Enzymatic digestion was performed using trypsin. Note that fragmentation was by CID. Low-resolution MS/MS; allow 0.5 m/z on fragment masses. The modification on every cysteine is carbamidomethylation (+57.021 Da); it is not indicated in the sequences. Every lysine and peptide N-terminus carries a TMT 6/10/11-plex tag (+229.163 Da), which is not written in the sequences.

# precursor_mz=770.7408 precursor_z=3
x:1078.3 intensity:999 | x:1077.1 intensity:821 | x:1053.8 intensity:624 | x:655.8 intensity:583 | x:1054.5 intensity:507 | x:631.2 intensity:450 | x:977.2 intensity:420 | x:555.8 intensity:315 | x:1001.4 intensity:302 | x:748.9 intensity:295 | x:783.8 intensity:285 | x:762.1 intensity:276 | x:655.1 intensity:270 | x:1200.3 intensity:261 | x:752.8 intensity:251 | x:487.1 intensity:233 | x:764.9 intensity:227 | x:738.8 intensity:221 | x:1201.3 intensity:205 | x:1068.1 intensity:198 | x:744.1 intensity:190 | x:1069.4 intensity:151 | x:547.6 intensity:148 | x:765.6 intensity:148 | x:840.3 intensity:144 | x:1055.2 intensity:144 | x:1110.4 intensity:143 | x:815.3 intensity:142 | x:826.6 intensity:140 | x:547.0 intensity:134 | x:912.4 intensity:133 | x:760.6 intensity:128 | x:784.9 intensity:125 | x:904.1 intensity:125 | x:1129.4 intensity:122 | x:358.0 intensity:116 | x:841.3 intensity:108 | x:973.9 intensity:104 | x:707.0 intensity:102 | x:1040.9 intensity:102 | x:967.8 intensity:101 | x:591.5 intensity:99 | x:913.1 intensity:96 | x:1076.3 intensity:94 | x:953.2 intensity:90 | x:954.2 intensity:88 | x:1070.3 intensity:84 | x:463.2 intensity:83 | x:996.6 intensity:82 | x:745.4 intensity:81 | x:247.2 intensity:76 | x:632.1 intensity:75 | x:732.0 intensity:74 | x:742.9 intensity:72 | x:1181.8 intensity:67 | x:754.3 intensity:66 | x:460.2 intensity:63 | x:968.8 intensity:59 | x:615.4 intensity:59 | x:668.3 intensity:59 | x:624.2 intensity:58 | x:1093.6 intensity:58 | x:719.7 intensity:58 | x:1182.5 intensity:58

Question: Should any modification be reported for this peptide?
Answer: Modifications to report: none.

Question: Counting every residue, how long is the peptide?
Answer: 18 residues in total.

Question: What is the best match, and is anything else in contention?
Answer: QEQEAGEGAAPPREPSAK
Confidence: 0.99

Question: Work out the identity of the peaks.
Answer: 631.2 (y4) | 1110.4 (y8) | 555.8 (y8^2+) | 655.8 (y11^2+) | 719.7 (y12^2+) | 783.8 (y14^2+) | 912.4 (y16^2+) | 977.2 (y17^2+) | 358.0 (b1) | 487.1 (b2) | 744.1 (b4) | 815.3 (b5) | 1001.4 (b7) | 1129.4 (b9) | 1200.3 (b10) | 840.3 (b14^2+) | 1093.6 (y8-NH3) | 1182.5 (b10-H2O) | 591.5 (y9^2+ or b10-H2O^2+) | 967.8 (b17^2+ or y17-H2O^2+) | 764.9 (p-H2O^3+) | 632.1 (y4 isotope) | 1201.3 (b10 isotope)